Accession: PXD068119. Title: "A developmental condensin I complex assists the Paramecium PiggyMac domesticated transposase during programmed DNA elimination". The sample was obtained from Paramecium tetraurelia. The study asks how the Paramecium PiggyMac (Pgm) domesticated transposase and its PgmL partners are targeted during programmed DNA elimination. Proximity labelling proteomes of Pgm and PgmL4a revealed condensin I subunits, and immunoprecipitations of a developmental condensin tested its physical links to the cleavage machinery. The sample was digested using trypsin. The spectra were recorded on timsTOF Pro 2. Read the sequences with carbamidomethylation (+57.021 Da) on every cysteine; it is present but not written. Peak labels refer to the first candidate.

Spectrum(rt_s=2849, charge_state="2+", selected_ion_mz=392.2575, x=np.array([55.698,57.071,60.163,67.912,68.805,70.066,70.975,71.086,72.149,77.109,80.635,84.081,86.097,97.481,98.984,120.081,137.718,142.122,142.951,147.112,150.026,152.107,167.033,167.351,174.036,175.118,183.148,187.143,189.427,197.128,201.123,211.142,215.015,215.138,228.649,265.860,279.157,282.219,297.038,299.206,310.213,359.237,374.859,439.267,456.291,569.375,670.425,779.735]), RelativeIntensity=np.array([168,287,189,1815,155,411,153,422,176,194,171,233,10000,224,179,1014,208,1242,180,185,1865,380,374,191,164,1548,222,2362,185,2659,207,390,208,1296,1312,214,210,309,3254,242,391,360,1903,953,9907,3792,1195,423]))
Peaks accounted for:
- 175.118: y1 +R
- 359.237: y3 +LA
- 456.291: y4 +P
- 228.649: y4 2+
- 569.375: y5 +L
- 670.425: y6 +T
- 215.138: b2 +LT
- 439.267: y4-NH3
- 197.128: b2-H2O
- 310.213: b3-H2O
- 187.143: a2
- 183.148: int. LP-CO
- 211.142: int. LP
- 70.066: imm(P)
- 86.097: imm(L/I)
Putative peptide: LTLPLAR (almost certain, 99%)
Modified residues: none
Chemical formula: C36H66N10O9
Precursor error: -1.2 ppm
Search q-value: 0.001
Observed mass: 782.500 Da
Order not fixed by the main ion series: L5-A6